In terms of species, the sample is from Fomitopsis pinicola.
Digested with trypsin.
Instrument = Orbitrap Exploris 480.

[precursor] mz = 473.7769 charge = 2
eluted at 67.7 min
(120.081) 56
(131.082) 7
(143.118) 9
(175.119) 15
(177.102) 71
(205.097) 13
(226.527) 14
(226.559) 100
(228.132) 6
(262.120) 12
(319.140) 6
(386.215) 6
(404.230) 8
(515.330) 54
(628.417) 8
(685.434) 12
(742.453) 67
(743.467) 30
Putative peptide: GFGGIGGLLR
Confidence: 0.99
Other contenders: n/a
Theoretical neutral mass: 945.5396 Da
Precursor error: -0.4 ppm
Share of listed intensity explained: 65%
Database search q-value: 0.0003
Residues whose order the peaks leave open: G1-F2, G6-L9
Peaks accounted for: 120.08 (immonium F), 175.12 (y1), 177.10 (a2), 205.10 (b2), 228.13 (int. GGI), 262.12 (b3), 319.14 (b4), 515.33 (y5), 628.42 (y6), 685.43 (y7), 742.45 (y8)